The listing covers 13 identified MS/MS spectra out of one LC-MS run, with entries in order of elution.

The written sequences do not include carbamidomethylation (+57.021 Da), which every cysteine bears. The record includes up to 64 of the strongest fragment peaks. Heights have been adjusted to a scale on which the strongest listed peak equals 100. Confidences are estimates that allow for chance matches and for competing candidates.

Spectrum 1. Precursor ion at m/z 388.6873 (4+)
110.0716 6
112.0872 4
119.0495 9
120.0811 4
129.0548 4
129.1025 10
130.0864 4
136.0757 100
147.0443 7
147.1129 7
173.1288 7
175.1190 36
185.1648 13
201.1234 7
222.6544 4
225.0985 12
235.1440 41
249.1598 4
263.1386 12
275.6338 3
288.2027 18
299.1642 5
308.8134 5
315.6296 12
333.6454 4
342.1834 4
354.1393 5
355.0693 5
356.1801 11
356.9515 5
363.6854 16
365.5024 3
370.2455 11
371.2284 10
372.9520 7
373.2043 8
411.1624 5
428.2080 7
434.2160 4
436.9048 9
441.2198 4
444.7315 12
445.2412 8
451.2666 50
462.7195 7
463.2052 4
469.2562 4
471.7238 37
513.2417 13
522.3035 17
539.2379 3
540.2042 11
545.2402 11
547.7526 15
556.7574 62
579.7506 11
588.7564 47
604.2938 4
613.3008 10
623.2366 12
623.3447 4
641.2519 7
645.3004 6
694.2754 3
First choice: YVLSM[Oxidation]SEERHER, high
Mods: oxidation on M5
Molecular formula: C64H102N20O23S
Theoretical neutral mass: 1550.7147 Da
Protein match: Probable ATP-dependent RNA helicase DDX41 (DDX41, Q9UJV9)
Species: Homo sapiens
Precursor neutral mass: 1550.720 Da
Fragment annotation:
110.0716,imm. H
112.0872,imm. R-NH3
136.0757,imm. Y
173.1288,internal-LS-CO
175.1190,y1
201.1234,internal-LS
235.1440,a2
263.1386,b2
299.1642,y4^2
363.6854,y5^2
428.2080,y6^2
441.2198,y3
445.2412,b4-H2O
462.7195,y7-H2O^2
463.2052,y7-NH3^2
471.7238,y7^2
513.2417,y8-CH4SO^2
545.2402,y8^2
556.7574,y9-CH4SO^2
579.7506,y9-H2O^2
588.7564,y9^2
613.3008,y10-CH4SO^2
645.3004,y10^2

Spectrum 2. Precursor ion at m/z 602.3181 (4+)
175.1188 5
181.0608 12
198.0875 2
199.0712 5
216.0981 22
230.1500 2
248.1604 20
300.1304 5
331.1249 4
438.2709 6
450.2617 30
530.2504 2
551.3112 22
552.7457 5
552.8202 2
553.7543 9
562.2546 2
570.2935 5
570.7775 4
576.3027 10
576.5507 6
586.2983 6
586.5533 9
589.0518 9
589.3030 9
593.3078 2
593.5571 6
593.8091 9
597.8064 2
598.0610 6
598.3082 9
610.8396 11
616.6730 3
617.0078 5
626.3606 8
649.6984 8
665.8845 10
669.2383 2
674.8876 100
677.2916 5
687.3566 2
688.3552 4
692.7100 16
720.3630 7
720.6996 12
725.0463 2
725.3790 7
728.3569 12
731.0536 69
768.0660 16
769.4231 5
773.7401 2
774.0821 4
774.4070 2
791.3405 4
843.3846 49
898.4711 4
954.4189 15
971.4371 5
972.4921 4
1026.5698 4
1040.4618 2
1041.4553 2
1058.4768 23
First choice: SQDEVLRDDPPKKEHLRDTK, high
Mods: none
Molecular formula: C101H168N32O36
Theoretical neutral mass: 2405.2299 Da
Protein match: CWF19-like protein 2 (CWF19L2, Q2TBE0)
Species: Homo sapiens
Precursor neutral mass: 2405.243 Da
Fragment annotation:
198.0875,b2-H2O
199.0712,b2-NH3
216.0981,b2
230.1500,y2-H2O
248.1604,y2
331.1249,b3
450.2617,y11^3
597.8064,precursor-H2O^4
598.0610,precursor-NH3^4
598.3082,precursor-NH3^4 13C
616.6730,y15^3
617.0078,y15^3 13C
626.3606,y10^2
649.6984,y16^3
665.8845,y11-H2O^2
674.8876,y11^2
692.7100,y17^3
720.3630,b18^3
720.6996,b18^3 13C
731.0536,y18^3
773.7401,y19^3
898.4711,y7
1026.5698,y8
1040.4618,b9-H2O
1041.4553,b9-NH3
1058.4768,b9

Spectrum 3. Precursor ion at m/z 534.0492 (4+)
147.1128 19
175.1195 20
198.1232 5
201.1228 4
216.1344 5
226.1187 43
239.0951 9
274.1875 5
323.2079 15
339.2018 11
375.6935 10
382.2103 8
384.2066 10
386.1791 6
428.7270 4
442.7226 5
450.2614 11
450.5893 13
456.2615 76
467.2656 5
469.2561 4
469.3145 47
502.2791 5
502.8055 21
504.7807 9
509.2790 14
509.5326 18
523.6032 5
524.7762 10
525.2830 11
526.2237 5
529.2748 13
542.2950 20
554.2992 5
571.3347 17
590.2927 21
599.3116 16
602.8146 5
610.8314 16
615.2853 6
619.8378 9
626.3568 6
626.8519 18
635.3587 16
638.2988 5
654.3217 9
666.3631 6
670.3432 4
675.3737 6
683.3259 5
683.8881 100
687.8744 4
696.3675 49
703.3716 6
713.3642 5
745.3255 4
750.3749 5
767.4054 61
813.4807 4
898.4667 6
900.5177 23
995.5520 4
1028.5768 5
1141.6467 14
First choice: LKGQDPGAPQLQSESKPPKK, high
Mods: none
Molecular formula: C93H157N27O30
Theoretical neutral mass: 2132.1590 Da
Protein match: G patch domain-containing protein 4 (GPATCH4, Q5T3I0)
Species: Homo sapiens
Precursor neutral mass: 2132.168 Da
Fragment annotation:
147.1128,y1
198.1232,internal-PQ-CO
216.1344,internal-SK
226.1187,internal-PQ
323.2079,internal-KPP
339.2018,internal-PQL
375.6935,b8-NH3^2
384.2066,b8^2
456.2615,y12^3
469.3145,y4
542.2950,b5
571.3347,y10^2
626.3568,y11-H2O^2
626.8519,y11-NH3^2
635.3587,y11^2
675.3737,y12-NH3^2
683.8881,y12^2
696.3675,b7
750.3749,b8-NH3
767.4054,b8
813.4807,y7
900.5177,y8
1028.5768,y9
1141.6467,y10

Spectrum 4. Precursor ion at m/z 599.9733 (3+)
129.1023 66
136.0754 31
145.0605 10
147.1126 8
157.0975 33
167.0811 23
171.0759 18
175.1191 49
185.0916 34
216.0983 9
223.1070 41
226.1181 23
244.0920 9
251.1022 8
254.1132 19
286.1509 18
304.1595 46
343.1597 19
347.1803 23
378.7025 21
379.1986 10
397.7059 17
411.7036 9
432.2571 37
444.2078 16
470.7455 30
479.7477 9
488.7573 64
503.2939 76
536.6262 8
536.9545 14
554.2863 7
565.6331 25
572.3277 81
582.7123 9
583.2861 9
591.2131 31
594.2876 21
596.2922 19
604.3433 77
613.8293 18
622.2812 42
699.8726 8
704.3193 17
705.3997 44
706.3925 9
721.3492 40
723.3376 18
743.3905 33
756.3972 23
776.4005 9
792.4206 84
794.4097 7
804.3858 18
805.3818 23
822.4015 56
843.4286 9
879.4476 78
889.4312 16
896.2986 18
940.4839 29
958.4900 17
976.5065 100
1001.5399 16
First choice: SYKNEVTPSSTTASVAR, high
Mods: none
Molecular formula: C75H124N22O29
Theoretical neutral mass: 1796.8905 Da
Protein match: Abnormal spindle-like microcephaly-associated protein (ASPM, Q8IZT6)
Species: Homo sapiens
Precursor neutral mass: 1796.898 Da
Fragment annotation:
136.0754,imm. Y
157.0975,internal-PS-CO
167.0811,internal-PS-H2O
175.1191,y1
185.0916,internal-PS
216.0983,internal-NE-CO
223.1070,a2
244.0920,internal-NE
251.1022,b2
343.1597,internal-NEV
379.1986,b3
411.7036,b7^2
432.2571,y4
444.2078,internal-NEVT
479.7477,y10-H2O^2
488.7573,y10^2
503.2939,y5
594.2876,precursor-NH3^3
604.3433,y6
622.2812,b5
704.3193,b6-NH3
721.3492,b6
792.4206,y8
794.4097,a7
804.3858,b7-H2O
805.3818,b7-NH3
822.4015,b7
879.4476,y9
958.4900,y10-H2O
976.5065,y10

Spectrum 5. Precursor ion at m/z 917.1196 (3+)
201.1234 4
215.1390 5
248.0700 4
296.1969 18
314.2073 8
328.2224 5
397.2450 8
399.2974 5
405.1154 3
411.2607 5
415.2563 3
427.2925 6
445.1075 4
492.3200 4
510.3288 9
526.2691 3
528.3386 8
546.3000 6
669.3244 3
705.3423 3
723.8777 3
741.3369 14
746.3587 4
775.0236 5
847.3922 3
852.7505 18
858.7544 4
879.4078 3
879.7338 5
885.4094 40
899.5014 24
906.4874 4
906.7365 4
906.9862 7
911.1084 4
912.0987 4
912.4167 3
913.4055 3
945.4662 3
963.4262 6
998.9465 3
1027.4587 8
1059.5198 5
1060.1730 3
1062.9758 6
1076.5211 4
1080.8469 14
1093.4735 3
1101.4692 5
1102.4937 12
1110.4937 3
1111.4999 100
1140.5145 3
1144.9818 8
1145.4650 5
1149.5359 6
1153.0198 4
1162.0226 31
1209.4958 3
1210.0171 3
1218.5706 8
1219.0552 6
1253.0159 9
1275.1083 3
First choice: VTLLTPAGATGSGGGTSGDSSKGEDKQDR, fairly high
Mods: none
Molecular formula: C110H185N35O47
Theoretical neutral mass: 2748.3162 Da
Protein match: Regulator of nonsense transcripts 3B (UPF3B, Q9BZI7)
Species: Homo sapiens
Precursor neutral mass: 2748.337 Da
Fragment annotation:
201.1234,b2
215.1390,internal-TL
296.1969,b3-H2O
314.2073,b3
328.2224,internal-TLL
399.2974,a4
427.2925,b4
510.3288,b5-H2O
528.3386,b5
546.3000,y4
847.3922,y7
911.1084,precursor-H2O^3
963.4262,y20^2
998.9465,y21^2
1027.4587,y22^2
1062.9758,y23^2
1102.4937,y24-H2O^2
1111.4999,y24^2
1153.0198,y25-H2O^2
1162.0226,y25^2
1218.5706,y26^2
1275.1083,y27^2

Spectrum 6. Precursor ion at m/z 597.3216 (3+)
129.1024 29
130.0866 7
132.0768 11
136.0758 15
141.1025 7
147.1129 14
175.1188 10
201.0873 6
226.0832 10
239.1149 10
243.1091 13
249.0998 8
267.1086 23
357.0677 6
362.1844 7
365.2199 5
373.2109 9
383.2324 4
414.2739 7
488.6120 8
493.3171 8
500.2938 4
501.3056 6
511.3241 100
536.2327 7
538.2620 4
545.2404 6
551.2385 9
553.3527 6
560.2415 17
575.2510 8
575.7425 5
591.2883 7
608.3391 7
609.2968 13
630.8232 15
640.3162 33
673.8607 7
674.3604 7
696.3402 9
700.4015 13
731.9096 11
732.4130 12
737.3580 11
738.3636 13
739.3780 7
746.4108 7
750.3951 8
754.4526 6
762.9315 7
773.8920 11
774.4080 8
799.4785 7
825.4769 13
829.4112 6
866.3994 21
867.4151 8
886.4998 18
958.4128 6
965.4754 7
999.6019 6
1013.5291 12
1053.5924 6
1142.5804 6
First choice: HELASAQEVAKDPPGIK, high
Mods: none
Molecular formula: C78H128N22O26
Theoretical neutral mass: 1788.9370 Da
Protein match: Centrosomal protein of 164 kDa (CEP164, Q9UPV0)
Species: Homo sapiens
Precursor neutral mass: 1788.943 Da
Fragment annotation:
129.1024,y1-H2O
130.0866,y1-NH3
147.1129,y1
239.1149,a2
249.0998,b2-H2O
267.1086,b2
362.1844,b3-H2O
365.2199,internal-PPGI
414.2739,y4
511.3241,y5
538.2620,b5
591.2883,b6-H2O
608.3391,y6-H2O
609.2968,b6
640.3162,b12^2
737.3580,b7
754.4526,y7
825.4769,y8
866.3994,b8
965.4754,b9
1053.5924,y10

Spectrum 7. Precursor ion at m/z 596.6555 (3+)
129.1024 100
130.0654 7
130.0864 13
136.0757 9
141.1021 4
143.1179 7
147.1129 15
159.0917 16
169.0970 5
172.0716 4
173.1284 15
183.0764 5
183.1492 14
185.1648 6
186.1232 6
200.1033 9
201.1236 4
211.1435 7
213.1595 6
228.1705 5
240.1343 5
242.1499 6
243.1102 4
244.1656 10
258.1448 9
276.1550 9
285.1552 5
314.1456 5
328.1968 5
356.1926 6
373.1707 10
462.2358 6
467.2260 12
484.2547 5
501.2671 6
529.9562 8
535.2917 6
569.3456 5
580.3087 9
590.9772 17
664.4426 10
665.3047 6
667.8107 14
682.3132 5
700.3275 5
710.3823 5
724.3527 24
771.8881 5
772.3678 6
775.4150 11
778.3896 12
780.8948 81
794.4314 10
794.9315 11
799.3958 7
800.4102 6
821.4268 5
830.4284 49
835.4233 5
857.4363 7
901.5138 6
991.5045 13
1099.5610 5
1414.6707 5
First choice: KVIIWREENGTWEK, high
Mods: none
Molecular formula: C82H126N22O23
Theoretical neutral mass: 1786.9366 Da
Protein match: Protein SEC13 homolog (SEC13, P55735)
Species: Homo sapiens
Precursor neutral mass: 1786.945 Da
Fragment annotation:
129.1024,y1-H2O
130.0864,y1-NH3
147.1129,y1
159.0917,imm. W
211.1435,b2-NH3
228.1705,b2
258.1448,y2-H2O
276.1550,y2
462.2358,y3
590.9772,precursor-NH3^3
667.8107,y10^2
724.3527,y11^2
771.8881,y12-H2O^2
780.8948,y12^2
821.4268,b13^2
830.4284,y13^2

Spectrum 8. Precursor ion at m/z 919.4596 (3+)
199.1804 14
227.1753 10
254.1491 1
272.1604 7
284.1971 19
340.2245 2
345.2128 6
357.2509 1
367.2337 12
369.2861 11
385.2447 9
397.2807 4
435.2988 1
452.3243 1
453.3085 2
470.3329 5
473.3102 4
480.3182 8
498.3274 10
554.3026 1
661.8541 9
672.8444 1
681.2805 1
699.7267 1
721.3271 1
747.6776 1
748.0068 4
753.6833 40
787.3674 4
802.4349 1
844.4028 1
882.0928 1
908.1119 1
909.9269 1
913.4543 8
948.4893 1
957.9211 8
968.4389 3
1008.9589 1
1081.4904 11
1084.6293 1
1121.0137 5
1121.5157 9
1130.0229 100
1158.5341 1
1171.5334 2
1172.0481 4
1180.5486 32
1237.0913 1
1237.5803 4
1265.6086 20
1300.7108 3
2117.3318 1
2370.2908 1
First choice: LLGLTPPEGGAGDRSEEEASSTEKPTK, fairly high
Mods: none
Molecular formula: C115H190N32O46
Theoretical neutral mass: 2755.3512 Da
Protein match: Nucleolar protein 12 (NOL12, Q9UGY1)
Species: Homo sapiens
Precursor neutral mass: 2755.357 Da
Fragment annotation:
199.1804,a2
227.1753,b2
254.1491,internal-GLT-H2O
272.1604,internal-GLT
284.1971,b3
345.2128,y3
369.2861,a4
385.2447,internal-LGLT
397.2807,b4
470.3329,a5
473.3102,y4
480.3182,b5-H2O
498.3274,b5
913.4543,precursor-H2O^3
948.4893,y9
968.4389,y19^2
1081.4904,y21^2
1121.0137,y22-H2O^2
1121.5157,y22-NH3^2
1130.0229,y22^2
1171.5334,y23-H2O^2
1172.0481,y23-NH3^2
1180.5486,y23^2
1237.0913,y24^2
1265.6086,y25^2

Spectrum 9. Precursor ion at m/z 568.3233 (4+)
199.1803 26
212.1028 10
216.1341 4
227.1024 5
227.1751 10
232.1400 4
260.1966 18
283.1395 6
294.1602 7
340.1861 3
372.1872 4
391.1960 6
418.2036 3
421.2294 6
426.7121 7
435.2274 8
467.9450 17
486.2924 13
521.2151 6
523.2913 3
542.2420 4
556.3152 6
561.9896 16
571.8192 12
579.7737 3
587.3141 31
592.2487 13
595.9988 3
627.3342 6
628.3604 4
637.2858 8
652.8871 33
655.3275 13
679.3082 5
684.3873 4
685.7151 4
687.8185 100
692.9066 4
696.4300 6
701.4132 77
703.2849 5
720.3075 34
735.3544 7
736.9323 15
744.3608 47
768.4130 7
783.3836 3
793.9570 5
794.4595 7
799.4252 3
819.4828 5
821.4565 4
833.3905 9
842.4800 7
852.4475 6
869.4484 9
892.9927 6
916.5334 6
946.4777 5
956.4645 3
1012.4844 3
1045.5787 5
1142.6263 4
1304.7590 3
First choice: SKKQDPNAPPQNRIPLPELK, fairly high
Mods: none
Molecular formula: C100H168N30O30
Theoretical neutral mass: 2269.2543 Da
Protein match: Transcription initiation factor TFIID subunit 5 (TAF5, Q15542)
Species: Homo sapiens
Precursor neutral mass: 2269.264 Da
Fragment annotation:
212.1028,internal-PN
216.1341,b2
227.1024,internal-PE
260.1966,y2
283.1395,internal-PNA
294.1602,b5^2
340.1861,internal-LPE
372.1872,internal-KQD
391.1960,b7-NH3^2
426.7121,b8-NH3^2
435.2274,b8^2
467.9450,y12^3
486.2924,y4
561.9896,y15^3
587.3141,b5
652.8871,y11^2
685.7151,y18^3
692.9066,y12-NH3^2
696.4300,y6
701.4132,y12^2
736.9323,y13^2
793.9570,y14^2
794.4595,y14^2 13C
842.4800,y15^2
869.4484,b8
892.9927,b16^2
1304.7590,y11

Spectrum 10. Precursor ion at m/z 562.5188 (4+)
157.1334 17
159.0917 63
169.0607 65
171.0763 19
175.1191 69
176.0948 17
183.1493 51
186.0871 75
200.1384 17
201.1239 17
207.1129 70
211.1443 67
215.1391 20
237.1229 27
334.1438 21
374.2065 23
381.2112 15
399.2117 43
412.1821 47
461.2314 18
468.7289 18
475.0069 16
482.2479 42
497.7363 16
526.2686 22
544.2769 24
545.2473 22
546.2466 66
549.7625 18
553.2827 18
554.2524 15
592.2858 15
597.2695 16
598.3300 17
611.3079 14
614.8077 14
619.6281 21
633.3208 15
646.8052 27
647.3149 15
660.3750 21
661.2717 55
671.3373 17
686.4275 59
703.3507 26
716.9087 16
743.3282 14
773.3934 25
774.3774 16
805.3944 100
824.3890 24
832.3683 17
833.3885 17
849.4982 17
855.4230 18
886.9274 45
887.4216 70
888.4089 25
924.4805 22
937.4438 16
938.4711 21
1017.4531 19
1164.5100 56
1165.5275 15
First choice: GQTSTYGFLKFENLDM[Oxidation]SHR, high
Mods: oxidation on M16
Molecular formula: C98H147N27O32S
Theoretical neutral mass: 2246.0426 Da
Protein match: RNA-binding protein 15 (RBM15, Q96T37)
Species: Homo sapiens
Precursor neutral mass: 2246.046 Da
Fragment annotation:
169.0607,b2-NH3
175.1191,y1
186.0871,b2
399.2117,y3
482.2479,y4-CH4SO
546.2466,y4
614.8077,y10-CH4SO^2
646.8052,y10^2
661.2717,y5
671.3373,b12-H2O^2
703.3507,y11^2
773.3934,y13-CH4SO^2
805.3944,y13^2
886.9274,y14^2
887.4216,y14^2 13C
888.4089,y7
937.4438,y15^2
1017.4531,y8
1164.5100,y9

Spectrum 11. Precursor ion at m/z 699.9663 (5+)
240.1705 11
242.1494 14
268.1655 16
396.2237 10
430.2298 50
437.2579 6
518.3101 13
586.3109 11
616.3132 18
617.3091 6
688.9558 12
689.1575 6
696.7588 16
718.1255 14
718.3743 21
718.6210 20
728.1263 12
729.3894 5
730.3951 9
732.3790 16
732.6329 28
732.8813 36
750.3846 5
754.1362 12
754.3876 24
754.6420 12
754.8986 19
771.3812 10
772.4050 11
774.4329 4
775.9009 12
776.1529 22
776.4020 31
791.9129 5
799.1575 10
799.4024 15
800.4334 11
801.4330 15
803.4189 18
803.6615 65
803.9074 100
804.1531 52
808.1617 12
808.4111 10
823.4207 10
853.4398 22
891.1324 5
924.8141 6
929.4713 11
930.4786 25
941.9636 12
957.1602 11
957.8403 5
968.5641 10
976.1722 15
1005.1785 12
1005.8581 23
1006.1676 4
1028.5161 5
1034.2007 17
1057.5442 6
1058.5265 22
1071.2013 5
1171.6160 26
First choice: GPIQSSGPTIQDYLNRPRPTWEEVKEQLEK, fairly high
Mods: none
Molecular formula: C154H243N43O50
Theoretical neutral mass: 3494.7794 Da
Protein match: Protein FAM133B (FAM133B, Q5BKY9)
Species: Homo sapiens
Precursor neutral mass: 3494.795 Da
Fragment annotation:
240.1705,a3
268.1655,b3
396.2237,b4
437.2579,y7^2
772.4050,y18^3
774.4329,y6
853.4398,y20^3
891.1324,y21^3
924.8141,y22^3
957.1602,y23^3
976.1722,y24^3
1005.1785,y25^3
1034.2007,y26^3

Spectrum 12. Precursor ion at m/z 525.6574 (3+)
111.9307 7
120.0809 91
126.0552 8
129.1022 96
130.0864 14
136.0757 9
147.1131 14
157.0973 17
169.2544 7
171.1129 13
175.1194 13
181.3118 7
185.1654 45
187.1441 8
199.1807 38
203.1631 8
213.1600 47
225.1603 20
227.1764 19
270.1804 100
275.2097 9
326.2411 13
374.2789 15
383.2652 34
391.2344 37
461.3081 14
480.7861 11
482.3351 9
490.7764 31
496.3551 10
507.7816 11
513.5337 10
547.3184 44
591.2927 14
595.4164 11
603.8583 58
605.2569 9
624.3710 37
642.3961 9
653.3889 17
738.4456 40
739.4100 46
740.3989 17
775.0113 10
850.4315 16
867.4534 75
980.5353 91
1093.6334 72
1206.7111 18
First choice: VGLVLLLQDYSVKK, high
Mods: none
Molecular formula: C74H127N17O20
Theoretical neutral mass: 1573.9443 Da
Protein match: RPA-related protein RADX (RADX, Q6NSI4)
Species: Homo sapiens
Precursor neutral mass: 1573.950 Da
Fragment annotation:
129.1022,a2
130.0864,y1-NH3
136.0757,imm. Y
147.1131,y1
157.0973,b2
171.1129,internal-GL
185.1654,internal-LV-CO
199.1807,internal-LL-CO
213.1600,internal-LV
227.1764,internal-LL
270.1804,b3
275.2097,y2
374.2789,y3
383.2652,internal-GLVL
461.3081,y4
482.3351,b5
490.7764,y8^2
547.3184,y9^2
595.4164,b6
603.8583,y10^2
624.3710,y5
653.3889,y11^2
738.4456,y13^2
739.4100,y6
850.4315,y7-NH3
867.4534,y7
980.5353,y8
1093.6334,y9
1206.7111,y10

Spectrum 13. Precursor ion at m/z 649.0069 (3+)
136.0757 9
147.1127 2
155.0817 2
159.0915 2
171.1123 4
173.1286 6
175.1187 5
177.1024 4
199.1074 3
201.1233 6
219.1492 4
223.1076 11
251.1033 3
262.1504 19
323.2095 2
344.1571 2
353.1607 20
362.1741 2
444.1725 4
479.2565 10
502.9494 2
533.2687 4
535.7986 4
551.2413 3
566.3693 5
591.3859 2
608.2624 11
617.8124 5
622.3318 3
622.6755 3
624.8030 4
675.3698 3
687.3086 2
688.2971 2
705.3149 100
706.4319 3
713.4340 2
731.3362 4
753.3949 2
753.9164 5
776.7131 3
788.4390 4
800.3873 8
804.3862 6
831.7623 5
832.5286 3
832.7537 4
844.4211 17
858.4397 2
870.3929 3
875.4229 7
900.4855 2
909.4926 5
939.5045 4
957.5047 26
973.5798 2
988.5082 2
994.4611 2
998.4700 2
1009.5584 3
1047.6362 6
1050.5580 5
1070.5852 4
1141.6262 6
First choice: VAGPN[Deamidated]GYAILLAVPGSSDSR, high
Mods: deamidation on N5
Molecular formula: C85H137N23O29
Theoretical neutral mass: 1943.9953 Da
Protein match: RNA-binding protein 15 (RBM15, Q96T37)
Species: Homo sapiens
Precursor neutral mass: 1943.999 Da
Fragment annotation:
136.0757,imm. Y
155.0817,internal-GP
171.1123,b2
175.1187,y1
262.1504,y2
344.1571,y7-H2O^2
353.1607,y7^2
444.1725,internal-PGSSD
551.2413,y5
608.2624,y6
687.3086,y7-H2O
705.3149,y7
731.3362,b8
753.3949,y15^2
804.3862,y8
844.4211,b9
875.4229,y9
957.5047,b10
988.5082,y10
1070.5852,b11
1141.6262,b12

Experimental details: In terms of species, the sample is from Homo sapiens. Sample conditions: strain: HEK293T; material: cells. The protease here was trypsin. Fragmentation | HCD.